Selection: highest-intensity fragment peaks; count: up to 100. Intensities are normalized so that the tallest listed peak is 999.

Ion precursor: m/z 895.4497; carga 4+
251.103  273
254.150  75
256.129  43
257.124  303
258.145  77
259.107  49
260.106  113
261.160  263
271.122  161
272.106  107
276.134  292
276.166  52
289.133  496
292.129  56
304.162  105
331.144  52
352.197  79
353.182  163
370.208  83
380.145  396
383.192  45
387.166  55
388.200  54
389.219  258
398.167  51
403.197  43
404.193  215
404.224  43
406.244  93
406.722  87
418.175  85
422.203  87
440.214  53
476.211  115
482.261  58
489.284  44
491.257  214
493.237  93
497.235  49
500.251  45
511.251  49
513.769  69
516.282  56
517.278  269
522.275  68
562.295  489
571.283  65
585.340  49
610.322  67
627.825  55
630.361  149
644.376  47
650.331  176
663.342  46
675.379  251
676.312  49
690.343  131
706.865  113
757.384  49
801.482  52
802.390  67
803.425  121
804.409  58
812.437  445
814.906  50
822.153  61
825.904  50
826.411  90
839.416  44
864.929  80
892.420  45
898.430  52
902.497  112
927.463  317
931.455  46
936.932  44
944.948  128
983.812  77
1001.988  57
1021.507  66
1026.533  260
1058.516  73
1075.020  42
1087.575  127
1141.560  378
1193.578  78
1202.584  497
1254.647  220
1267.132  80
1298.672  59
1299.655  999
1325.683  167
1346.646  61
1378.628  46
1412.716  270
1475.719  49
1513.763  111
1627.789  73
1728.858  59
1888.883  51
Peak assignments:
ion	m/z
PGT internal	256.129
QQ internal	257.124
SAV internal	258.145
VC(+57.02) internal	260.106
b2	261.160
FQ internal	276.134
y2	276.166
C(+57.02)K internal	289.133
AVC(+57.02) internal	331.144
QQL internal	370.208
VC(+57.02)K internal	388.200
b3	389.219
PGTF internal	403.197
FQQ internal	404.193
y3	404.224
y7++	406.722
SAVC(+57.02) internal	418.175
a4	489.284
y4	491.257
b4-NH3	500.251
y9++	513.769
PGTFL internal	516.282
b4	517.278
y5	562.295
y10++	571.283
y11++	627.825
b5	630.361
y12++	663.342
y6	675.379
PGTFLC(+57.02) internal	676.312
y13++	706.865
y14++	757.384
y7	812.437
y16++	864.929
y8	927.463
y17++	944.948
y27+++	983.812
y28+++	1021.507
y9	1026.533
y19++	1075.020
y10	1141.560
y22-H2O++	1193.578
y22++	1202.584
y11	1254.647
y12	1325.683
y24++	1346.646
y13	1412.716
y14	1513.763
y16	1728.858
y17	1888.883
Candidate peptides:
1. IFQQLSAVC(+57.02)KPGTFLC(+57.02)TNTSALDVDHLASQTR (confident)
Modified residues: carbamidomethylation on C9 and carbamidomethylation on C16
Chemical formula: C154H248N44O50S2
Calculated mass: 3577.7657 Da
Error: +1.1 ppm
Explained intensity: 60%
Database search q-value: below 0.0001
Order taken from the database: I1-F2, S6-V8, C9-K10, P11-T13, F14-L15, T17-N18, T31-R32

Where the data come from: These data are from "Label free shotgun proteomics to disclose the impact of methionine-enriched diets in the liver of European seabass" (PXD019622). Sample organism: Dicentrarchus labrax. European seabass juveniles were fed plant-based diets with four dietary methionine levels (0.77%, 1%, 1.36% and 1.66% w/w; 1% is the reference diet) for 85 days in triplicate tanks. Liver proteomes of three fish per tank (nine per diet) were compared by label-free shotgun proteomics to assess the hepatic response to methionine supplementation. Sample details: material: liver; time: 85 days of feeding. Peptides were generated by digestion with trypsin. Instrument used: Q Exactive.